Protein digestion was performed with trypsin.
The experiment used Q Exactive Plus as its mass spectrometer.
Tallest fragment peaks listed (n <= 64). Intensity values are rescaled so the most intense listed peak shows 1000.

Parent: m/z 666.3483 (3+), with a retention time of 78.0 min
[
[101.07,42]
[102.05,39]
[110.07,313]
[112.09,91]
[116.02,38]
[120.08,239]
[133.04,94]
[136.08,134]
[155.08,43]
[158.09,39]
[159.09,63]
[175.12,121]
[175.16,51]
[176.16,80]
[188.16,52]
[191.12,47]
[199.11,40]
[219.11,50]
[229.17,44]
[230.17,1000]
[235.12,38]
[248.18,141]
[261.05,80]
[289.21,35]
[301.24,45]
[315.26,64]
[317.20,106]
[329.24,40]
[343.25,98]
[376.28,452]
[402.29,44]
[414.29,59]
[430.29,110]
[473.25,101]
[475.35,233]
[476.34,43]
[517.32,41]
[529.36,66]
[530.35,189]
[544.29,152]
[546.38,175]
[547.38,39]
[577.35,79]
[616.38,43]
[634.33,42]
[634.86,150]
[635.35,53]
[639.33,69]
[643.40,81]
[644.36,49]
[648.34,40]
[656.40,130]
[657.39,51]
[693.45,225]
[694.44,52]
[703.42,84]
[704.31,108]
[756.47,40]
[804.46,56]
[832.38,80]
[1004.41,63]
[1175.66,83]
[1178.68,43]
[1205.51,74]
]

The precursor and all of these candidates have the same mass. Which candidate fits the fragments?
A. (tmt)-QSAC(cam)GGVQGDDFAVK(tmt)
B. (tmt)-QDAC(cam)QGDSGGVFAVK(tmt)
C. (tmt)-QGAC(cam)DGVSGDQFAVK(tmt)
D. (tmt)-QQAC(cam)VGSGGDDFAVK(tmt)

B - (tmt)-QDAC(cam)QGDSGGVFAVK(tmt). Tally of matched b and y ions: 4 for A, 9 for B, 4 for C and 4 for D.

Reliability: 0.99
Assignments:
101.07	Q immonium
120.08	F immonium
133.04	C(cam) immonium
230.17	intact tag
376.28	y1
473.25	b2
475.35	y2
529.36	y3-NH3
544.29	b3
546.38	y3
693.45	y4
704.31	b4
832.38	b5
1205.51	b10